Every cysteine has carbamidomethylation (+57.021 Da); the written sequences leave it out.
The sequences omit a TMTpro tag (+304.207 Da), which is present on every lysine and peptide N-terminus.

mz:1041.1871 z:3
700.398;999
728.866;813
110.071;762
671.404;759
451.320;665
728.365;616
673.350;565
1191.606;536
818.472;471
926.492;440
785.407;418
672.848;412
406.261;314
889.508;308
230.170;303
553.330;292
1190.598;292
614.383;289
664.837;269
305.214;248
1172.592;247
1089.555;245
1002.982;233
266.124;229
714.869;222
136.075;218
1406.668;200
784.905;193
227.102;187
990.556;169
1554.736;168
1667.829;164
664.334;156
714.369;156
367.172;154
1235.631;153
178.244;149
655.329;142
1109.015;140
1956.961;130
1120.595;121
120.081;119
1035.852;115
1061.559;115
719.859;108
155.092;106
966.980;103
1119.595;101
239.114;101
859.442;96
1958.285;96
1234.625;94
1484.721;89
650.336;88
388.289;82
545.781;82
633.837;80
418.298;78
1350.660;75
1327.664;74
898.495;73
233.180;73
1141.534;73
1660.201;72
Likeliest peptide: TFFPEYTHQLFGDDETAFGYK
Probability correct: 99%
Chemical formula: C135[13C]14H207N27[15N]4O42
Monoisotopic mass: 3120.5366 Da
Error: +0.9 ppm
Matched intensity: 65%
Backbone bonds with an ion: 18 of 20
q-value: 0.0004
Protein: Histone acetyltransferase type B catalytic subunit (HAT1, O14929)
Taxon: Homo sapiens
Identified fragments:
110.071 H immonium
120.081 F immonium
136.075 Y immonium
227.102 internal PE
239.114 internal TH
266.124 internal HQ
305.214 whole tag
367.172 internal THQ
406.261 b1
451.320 y1
553.330 b2
614.383 y2
655.329 b8-H2O 2+
664.334 b8 2+
671.404 y3
700.398 b3
728.365 b9 2+
728.866 b9 2+ iso1
784.905 b10 2+
818.472 y4
889.508 y5
898.495 a5
926.492 b5
990.556 y6
1061.559 a6
1089.555 b6
1119.595 y7
1120.595 y7 iso1
1172.592 b7-H2O
1190.598 b7
1234.625 y8
1327.664 b8
1406.668 y10

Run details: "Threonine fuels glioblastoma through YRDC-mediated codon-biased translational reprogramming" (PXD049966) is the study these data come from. The sample was taken from Homo sapiens. The proteins had been digested by trypsin. Instrument: Orbitrap Fusion Lumos; fragmentation: HCD.